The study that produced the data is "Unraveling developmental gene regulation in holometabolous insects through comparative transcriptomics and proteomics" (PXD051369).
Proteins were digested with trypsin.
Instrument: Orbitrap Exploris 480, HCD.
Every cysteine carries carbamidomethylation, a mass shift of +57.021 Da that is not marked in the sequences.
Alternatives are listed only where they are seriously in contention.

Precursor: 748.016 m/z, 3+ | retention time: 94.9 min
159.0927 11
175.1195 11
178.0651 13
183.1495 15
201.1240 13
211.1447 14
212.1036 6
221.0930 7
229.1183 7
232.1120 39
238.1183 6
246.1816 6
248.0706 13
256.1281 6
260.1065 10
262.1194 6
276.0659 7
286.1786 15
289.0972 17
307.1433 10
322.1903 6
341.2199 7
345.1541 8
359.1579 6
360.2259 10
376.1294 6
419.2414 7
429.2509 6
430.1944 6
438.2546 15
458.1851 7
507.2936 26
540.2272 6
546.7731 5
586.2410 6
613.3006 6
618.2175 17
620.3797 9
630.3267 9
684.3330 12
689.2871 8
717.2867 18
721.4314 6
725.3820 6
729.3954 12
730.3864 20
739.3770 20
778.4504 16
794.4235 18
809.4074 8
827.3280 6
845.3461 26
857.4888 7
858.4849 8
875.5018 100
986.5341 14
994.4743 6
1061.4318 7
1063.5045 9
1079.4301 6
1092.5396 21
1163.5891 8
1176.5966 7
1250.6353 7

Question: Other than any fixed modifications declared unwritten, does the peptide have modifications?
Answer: Yes. Modification(s): deamidation on N3.

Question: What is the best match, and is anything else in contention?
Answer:
- CVN[Deamidated]GEGVQFSCQPGTIFNVK (95%)

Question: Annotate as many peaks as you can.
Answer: {"y2 +VK": 246.1816, "y3 +N": 360.2259, "y4 +F": 507.2936, "y5 +I": 620.3797, "y6 +T": 721.4314, "y7 +G": 778.4504, "y8 +P": 875.5018, "y8(2+)": 438.2546, "y10 +CQ": 1163.5891, "y11 +S": 1250.6353, "b2 +CV": 260.1065, "b6": 618.2175, "b7 +V": 717.2867, "b8 +Q": 845.3461, "b10 +FS": 1079.4301, "y8-H2O": 857.4888, "y8-NH3": 858.4849, "y8-H2O(2+)": 429.2509, "y9-NH3": 986.5341, "b8-H2O": 827.3280, "b10-H2O": 1061.4318, "a2": 232.1120, "internal PGT-H2O": 238.1183, "internal SC": 248.0706, "internal PGT": 256.1281, "internal FN": 262.1194, "internal CQ": 289.0972, "internal SCQ": 376.1294, "internal PGTIFN": 630.3267}

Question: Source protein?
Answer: chitinase (chiB4, Q8WR52), residues 509 to 528; number of other genes with the same peptide: 3.

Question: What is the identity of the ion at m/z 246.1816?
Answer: Peak at m/z 246.1816, assigned y2: the last 2 residues (VK), charge 1+.

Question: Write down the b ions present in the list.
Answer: b2, b6, b7, b8 and b10.